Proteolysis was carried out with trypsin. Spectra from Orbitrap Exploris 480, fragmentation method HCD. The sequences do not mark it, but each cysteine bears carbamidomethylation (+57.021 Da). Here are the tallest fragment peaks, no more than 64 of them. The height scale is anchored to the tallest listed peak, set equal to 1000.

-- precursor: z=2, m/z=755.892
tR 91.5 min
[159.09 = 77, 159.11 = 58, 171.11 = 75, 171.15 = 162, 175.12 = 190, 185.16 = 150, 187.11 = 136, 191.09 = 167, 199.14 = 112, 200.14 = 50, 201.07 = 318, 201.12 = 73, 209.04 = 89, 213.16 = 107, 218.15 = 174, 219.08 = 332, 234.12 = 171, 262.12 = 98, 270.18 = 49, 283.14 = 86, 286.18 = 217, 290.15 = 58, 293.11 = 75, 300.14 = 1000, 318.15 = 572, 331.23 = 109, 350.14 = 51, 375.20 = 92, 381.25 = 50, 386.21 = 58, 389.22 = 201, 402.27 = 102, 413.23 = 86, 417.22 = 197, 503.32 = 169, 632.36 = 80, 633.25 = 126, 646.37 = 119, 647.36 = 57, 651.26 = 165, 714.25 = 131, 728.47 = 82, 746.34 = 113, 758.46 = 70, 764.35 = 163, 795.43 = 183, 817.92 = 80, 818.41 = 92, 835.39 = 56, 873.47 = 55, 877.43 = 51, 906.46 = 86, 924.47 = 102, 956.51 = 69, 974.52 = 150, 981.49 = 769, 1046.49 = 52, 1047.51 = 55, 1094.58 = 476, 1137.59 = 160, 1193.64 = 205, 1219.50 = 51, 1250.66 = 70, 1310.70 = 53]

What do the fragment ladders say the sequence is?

From precursor m/z 755.892 and charge 2+, the neutral mass comes to 1509.769 Da.

y ladder, starting at 19.018 for water plus a proton, read from the C-terminus:
y2 218.15: +199.13 = a gap that could be A + K
y3 331.23: +113.08 = L/I
y4 402.27: +71.04 = A
y5 503.32: +101.05 = T
y6 632.36: +129.04 = E
y7 795.43: +163.07 = Y
y8 924.47: +129.04 = E
y9 981.49: +57.02 = G
y10 1094.58: +113.09 = L/I
y11 1193.64: +99.06 = V
Interval from the last y ion to the full peptide (MH+): 317.14 = a gap that could be M + W

Here is the b series, read from the N-terminus and starting from a proton (1.007):
b2 219.08: +218.07 = a gap that could be A + M(+15.99), or M + S
b3 318.15: +99.07 = V
b4 417.22: +99.07 = V

Combined: (218.07 Da)VVLGEYETAL(199.13 Da). These steps give only the mass of each gap. L is written for L/I.

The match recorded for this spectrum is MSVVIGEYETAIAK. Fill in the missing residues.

218.07 = MS (calculated 218.073)
199.13 = AK (calculated 199.132)
Total: 1509.775 Da calculated, 1509.769 Da from the precursor.

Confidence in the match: confident, 99%
Peaks accounted for:
| m/z | ion |
|---|---|
| 159.11 | internal-SV-CO |
| 171.11 | internal-IG |
| 171.15 | internal-VV-CO |
| 185.16 | internal-VI-CO |
| 187.11 | internal-SV |
| 191.09 | a_2 |
| 199.14 | internal-VV |
| 200.14 | y_2-H2O |
| 201.07 | b_2-H2O |
| 201.12 | y_2-NH3 |
| 213.16 | internal-VI |
| 218.15 | y_2 |
| 219.08 | b_2 |
| 270.18 | internal-VIG |
| 286.18 | internal-SVV |
| 290.15 | a_3 |
| 293.11 | internal-EY |
| 300.14 | b_3-H2O |
| 318.15 | b_3 |
| 331.23 | y_3 |
| 350.14 | internal-GEY |
| 389.22 | a_4 |
| 402.27 | y_4 |
| 417.22 | b_4 |
| 503.32 | y_5 |
| 632.36 | y_6 |
| 795.43 | y_7 |
| 906.46 | y_8-H2O |
| 924.47 | y_8 |
| 981.49 | y_9 |
| 1094.58 | y_10 |
| 1193.64 | y_11 |